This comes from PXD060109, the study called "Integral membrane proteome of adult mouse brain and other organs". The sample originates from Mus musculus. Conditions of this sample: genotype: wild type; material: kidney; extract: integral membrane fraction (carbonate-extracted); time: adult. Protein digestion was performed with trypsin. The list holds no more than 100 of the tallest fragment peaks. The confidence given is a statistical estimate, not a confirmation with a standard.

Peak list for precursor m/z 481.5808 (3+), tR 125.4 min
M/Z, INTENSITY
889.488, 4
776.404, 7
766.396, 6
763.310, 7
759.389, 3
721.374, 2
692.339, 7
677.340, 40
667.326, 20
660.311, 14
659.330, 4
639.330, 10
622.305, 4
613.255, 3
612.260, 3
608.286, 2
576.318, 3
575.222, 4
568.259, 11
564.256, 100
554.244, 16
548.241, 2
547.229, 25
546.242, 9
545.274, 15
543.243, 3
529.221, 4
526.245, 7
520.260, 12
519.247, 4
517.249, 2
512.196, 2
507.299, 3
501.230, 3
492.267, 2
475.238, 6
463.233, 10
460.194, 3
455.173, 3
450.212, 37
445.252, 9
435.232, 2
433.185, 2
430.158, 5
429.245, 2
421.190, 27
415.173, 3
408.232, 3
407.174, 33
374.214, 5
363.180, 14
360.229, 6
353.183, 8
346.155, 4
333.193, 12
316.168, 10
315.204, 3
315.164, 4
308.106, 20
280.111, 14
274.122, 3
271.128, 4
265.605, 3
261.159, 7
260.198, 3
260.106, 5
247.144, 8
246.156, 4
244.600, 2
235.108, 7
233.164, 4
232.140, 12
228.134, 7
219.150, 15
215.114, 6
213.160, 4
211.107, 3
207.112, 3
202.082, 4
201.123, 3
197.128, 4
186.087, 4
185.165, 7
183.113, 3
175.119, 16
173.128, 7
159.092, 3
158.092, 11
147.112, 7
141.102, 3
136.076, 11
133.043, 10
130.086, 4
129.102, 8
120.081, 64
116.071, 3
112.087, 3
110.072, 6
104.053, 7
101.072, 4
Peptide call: FVC[+57.0215]FLVINSMGR
Estimated confidence: 99%
PTMs: carbamidomethylation on C3 | Molecular formula: C65H103N17O16S2 | Calculated mass: 1441.7210 Da | Mass error: -0.3 ppm | Cleavages seen: 10 of 11 | Source protein: Solute carrier family 22 member 6 (Slc22a6, Q8VC69) | Stretches of unproven order: F1-V2
Assignments: 104.053 immonium M, 112.087 immonium R-NH3, 120.081 immonium F, 133.043 immonium C(cam), 158.092 y1-NH3, 175.119 y1, 185.165 internal LV-CO, 202.082 internal NS, 213.160 internal LV, 215.114 y2-NH3, 219.150 a2, 228.134 internal IN, 232.140 y2, 233.164 internal FL-CO, 247.144 b2, 260.106 internal VC[+57.0215], 261.159 internal FL, 280.111 internal C[+57.0215]F-CO, 308.106 internal C[+57.0215]F, 315.164 internal INS, 346.155 y3-NH3, 360.229 internal FLV, 363.180 y3, 407.174 b3, 421.190 internal C[+57.0215]FL, 433.185 y4-NH3, 445.252 y8++, 450.212 y4, 520.260 internal VC[+57.0215]FL, 526.245 a4, 546.242 y5-H2O, 547.229 y5-NH3, 554.244 b4, 564.256 y5, 639.330 y11-H2O++, 659.330 y6-H2O, 660.311 y6-NH3, 667.326 b5, 677.340 y6, 759.389 y7-NH3, 766.396 b6, 776.404 y7, 889.488 y8